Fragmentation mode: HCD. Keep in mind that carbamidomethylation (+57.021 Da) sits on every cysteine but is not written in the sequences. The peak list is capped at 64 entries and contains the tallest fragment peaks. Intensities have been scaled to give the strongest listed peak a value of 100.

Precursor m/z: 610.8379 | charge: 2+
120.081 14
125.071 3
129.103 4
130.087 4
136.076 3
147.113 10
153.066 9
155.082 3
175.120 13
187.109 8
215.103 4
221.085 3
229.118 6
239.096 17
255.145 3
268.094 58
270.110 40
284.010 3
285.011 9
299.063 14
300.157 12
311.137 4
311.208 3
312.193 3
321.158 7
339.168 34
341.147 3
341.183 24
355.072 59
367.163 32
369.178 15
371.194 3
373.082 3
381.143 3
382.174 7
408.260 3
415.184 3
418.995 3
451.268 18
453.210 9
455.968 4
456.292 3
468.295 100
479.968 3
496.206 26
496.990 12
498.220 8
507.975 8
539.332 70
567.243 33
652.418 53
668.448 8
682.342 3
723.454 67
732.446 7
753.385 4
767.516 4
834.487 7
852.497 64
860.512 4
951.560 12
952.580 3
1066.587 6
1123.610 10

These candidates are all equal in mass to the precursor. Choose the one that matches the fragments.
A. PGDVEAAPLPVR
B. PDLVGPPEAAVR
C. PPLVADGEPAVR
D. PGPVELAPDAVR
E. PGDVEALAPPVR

Candidate E. Matched b and y fragment ions: 11 for A, 2 for B, 2 for C, 4 for D and 15 for E.

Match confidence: high
Peak labels: 468.295 y4+, 539.332 y5+, 723.454 y7+, 852.497 y8+, 652.418 y6+, 270.110 b3+, 341.183 a4+, 451.268 y4-NH3+, 369.178 b4+, 175.120 y1+, 951.560 y9+, 300.157 VEA internal, 1123.610 y11+, 498.220 b5+, 187.109 DV-CO internal, 834.487 y8-H2O+, 1066.587 y10+, 229.118 VE internal, 215.103 DV internal, 753.385 b8+, 155.082 b2+, 415.184 DVEA internal, 682.342 b7+